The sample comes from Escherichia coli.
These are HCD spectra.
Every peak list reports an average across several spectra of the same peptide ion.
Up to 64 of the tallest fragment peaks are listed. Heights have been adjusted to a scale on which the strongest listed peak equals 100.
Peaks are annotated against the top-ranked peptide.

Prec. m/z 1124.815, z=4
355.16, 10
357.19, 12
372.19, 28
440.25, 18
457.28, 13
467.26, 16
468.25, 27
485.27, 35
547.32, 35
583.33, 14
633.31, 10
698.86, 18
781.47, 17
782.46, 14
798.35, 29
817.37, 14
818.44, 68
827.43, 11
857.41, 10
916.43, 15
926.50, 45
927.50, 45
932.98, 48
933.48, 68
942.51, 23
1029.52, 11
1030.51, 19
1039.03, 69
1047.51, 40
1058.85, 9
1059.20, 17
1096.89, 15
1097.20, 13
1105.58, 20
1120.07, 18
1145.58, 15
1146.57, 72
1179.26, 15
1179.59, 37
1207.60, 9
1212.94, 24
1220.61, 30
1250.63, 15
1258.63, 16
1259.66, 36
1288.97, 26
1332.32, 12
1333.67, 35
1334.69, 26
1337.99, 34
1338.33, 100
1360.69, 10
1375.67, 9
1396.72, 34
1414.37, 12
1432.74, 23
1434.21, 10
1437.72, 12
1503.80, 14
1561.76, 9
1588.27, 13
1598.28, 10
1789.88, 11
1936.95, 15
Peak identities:
- y5, 547.32
- y8 +GVD, 818.44
- y9 +N[Deamidated], 933.48
- y10 +N, 1047.51
- y11 +V, 1146.57
- y12 +I, 1259.66
- y13 +H, 1396.72
- y13²⁺, 698.86
- y18²⁺, 932.98
- y21²⁺ +YPN, 1120.07
- y29³⁺, 1058.85
- y31³⁺ +FI, 1145.58
- y32³⁺ +T, 1179.26
- y33³⁺ +T, 1212.94
- y34³⁺ +L, 1250.63
- y35³⁺ +D, 1288.97
- y36³⁺ +F, 1337.99
- b4, 372.19
- b5 +L, 485.27
- y9-NH3, 916.43
- b4-NH3, 355.16
- b5-H2O, 467.26
- b5-NH3, 468.25
- a5, 457.28
- y29³⁺ isotope, 1059.20
- y32³⁺ isotope, 1179.59
- y36³⁺ isotope, 1338.33
Call: SVANLFDLTTFISSVDRDYLYPNPGSNIHIVNN[Deamidated]GVDTSALR [probable]
Mods: deamidation on N33
Calculated monoisotopic mass: 4495.2296 Da
Explained intensity: 56%
Bond coverage: 17 of 40